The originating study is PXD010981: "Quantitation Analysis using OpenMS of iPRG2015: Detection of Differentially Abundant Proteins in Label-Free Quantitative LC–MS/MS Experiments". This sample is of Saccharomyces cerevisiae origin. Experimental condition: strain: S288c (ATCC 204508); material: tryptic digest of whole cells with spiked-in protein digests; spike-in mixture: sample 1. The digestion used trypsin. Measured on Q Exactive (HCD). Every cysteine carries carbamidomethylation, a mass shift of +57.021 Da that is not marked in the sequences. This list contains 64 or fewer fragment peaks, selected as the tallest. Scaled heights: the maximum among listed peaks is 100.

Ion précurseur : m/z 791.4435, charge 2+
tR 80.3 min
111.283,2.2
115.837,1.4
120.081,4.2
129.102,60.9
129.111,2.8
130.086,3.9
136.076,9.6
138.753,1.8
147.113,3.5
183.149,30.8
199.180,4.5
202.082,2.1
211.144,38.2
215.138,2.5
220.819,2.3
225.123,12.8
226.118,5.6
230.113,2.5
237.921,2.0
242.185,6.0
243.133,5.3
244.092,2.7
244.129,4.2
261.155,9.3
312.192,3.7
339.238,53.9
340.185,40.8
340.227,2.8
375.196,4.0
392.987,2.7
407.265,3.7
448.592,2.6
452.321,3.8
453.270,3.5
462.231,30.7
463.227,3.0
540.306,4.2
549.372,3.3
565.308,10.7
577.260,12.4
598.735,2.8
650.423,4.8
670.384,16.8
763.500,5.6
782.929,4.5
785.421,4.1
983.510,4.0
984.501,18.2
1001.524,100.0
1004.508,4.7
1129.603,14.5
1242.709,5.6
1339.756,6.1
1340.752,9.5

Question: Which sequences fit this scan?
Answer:
1. [+42.0106]-SLPLKPLTIDSNNK, confident, 99%

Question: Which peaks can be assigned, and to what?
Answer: 129.102 (y1-H2O), 130.086 (y1-NH3), 147.113 (y1), 183.149 (int LP-CO), 202.082 (int SN), 211.144 (int LP), 215.138 (a2), 225.123 (b2-H2O), 242.185 (int LK), 243.133 (b2), 244.129 (y2-NH3), 261.155 (y2), 312.192 (a3), 339.238 (int PLK), 340.185 (b3), 375.196 (y3), 452.321 (int LPLK), 453.270 (b4), 462.231 (y4), 540.306 (int PLTID), 549.372 (int PLKPL), 565.308 (y10^2), 577.260 (y5), 650.423 (int PLKPLT), 670.384 (y12^2), 782.929 (precursor-NH3^2), 983.510 (y9-H2O), 984.501 (y9-NH3), 1001.524 (y9), 1129.603 (y10), 1242.709 (y11), 1339.756 (y12), 1340.752 (y12 M+1)

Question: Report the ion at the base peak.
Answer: m/z 1001.524 is labelled y9, which refers to the last 9 residues (PLTIDSNNK), charge 1+.

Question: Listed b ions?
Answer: b2, b3 and b4.

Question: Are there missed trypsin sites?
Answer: No missed sites.